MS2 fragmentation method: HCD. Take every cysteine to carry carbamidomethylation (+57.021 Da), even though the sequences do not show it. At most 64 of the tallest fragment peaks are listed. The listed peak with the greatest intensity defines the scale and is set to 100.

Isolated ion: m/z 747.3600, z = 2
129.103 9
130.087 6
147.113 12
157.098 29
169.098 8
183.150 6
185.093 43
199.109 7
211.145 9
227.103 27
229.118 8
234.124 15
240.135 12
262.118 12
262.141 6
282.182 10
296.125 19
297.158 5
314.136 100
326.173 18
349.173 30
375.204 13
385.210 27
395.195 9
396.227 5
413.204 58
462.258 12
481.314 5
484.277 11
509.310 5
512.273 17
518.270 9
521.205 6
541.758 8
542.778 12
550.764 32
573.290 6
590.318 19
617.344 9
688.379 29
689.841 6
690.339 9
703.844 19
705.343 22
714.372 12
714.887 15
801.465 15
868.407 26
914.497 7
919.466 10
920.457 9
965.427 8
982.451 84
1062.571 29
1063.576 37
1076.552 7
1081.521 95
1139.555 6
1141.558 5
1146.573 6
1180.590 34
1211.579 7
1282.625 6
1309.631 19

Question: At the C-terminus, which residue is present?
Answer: It is lysine (K).

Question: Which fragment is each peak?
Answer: 147.113 = y1, 262.141 = y2, 349.173 = y3, 462.258 = y4, 590.318 = y5, 705.343 = y6, 868.407 = y7, 982.451 = y8, 1081.521 = y9, 1180.590 = y10, 1309.631 = y11, 703.844 = y12^2, 185.093 = b2, 314.136 = b3, 413.204 = b4, 512.273 = b5, 129.103 = y1-H2O, 130.087 = y1-NH3, 573.290 = y5-NH3, 965.427 = y8-NH3, 296.125 = b3-H2O, 395.195 = b4-H2O, 157.098 = a2, 385.210 = a4, 484.277 = a5, 199.109 = int. PE-CO, 227.103 = int. PE, 229.118 = int. EV, 326.173 = int. PEV, 521.205 = int. NYDQ

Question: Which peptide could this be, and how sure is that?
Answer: SPEVVNYDQISDK, high

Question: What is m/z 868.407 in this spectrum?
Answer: The ion y7 accounts for m/z 868.407: the last 7 residues (YDQISDK), charge 1+.

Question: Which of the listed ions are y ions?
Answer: y1, y2, y3, y4, y5, y6, y7, y8, y9, y10, y11 and y12.

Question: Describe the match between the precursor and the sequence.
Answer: Error in ppm: +0.6 (calculated m/z 747.3596).